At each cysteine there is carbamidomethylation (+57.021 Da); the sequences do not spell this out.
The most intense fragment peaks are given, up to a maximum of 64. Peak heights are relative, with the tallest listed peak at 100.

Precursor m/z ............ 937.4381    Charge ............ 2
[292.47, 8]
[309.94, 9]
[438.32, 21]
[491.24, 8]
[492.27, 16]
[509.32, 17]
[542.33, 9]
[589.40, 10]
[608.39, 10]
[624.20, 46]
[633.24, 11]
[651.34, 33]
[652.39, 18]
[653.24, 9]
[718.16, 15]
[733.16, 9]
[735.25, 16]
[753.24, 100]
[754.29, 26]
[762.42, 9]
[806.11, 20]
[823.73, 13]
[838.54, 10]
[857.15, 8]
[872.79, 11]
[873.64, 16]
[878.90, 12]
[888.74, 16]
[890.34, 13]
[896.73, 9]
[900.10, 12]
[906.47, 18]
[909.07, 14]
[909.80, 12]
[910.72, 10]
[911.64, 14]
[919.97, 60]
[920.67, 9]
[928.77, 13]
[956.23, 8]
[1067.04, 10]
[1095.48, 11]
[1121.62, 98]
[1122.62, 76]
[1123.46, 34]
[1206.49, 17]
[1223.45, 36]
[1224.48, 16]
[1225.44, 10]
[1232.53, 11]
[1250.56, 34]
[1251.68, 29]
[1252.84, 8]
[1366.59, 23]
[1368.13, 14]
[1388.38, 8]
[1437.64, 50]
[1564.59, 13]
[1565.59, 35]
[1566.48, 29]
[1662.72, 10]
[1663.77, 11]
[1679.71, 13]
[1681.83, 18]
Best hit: GHNEADEPSGTQPLMYK (confidence 99%)
Modified residues: none
Explained intensity: 57%
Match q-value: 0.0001
Neutral mass: 1872.862 Da
Order not fixed by the main ion series: E4-A5, P8-T11, P13-M15, Y16-K17
Peaks accounted for:
mz,ion
491.24,b(5)-H2O
492.27,b(5)-NH3
509.32,b(5)
624.20,b(6)
633.24,y(5)-H2O
651.34,y(5)
652.39,y(5) isotope
735.25,b(7)-H2O
753.24,b(7)
754.29,b(7) isotope
762.42,y(6)-NH3
909.07,y(16)++
1095.48,b(11)
1121.62,y(10)
1122.62,y(10) isotope
1206.49,b(12)-NH3
1223.45,b(12)
1224.48,b(12) isotope
1232.53,y(11)-H2O
1250.56,y(11)
1251.68,y(11) isotope
1564.59,b(15)
1565.59,y(14)
1566.48,y(14) isotope
1662.72,y(15)-NH3
1663.77,y(15)-NH3 isotope
1679.71,y(15)

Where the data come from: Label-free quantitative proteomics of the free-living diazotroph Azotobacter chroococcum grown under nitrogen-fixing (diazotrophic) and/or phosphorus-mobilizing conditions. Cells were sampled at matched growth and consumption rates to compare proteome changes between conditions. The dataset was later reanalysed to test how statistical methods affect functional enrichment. The sample: organism: Azotobacter chroococcum; strain: NCIMB 8003; material: cells. The digestion used trypsin. Measured on Orbitrap Fusion (CID). MS2 resolution: low (0.5 m/z tolerance).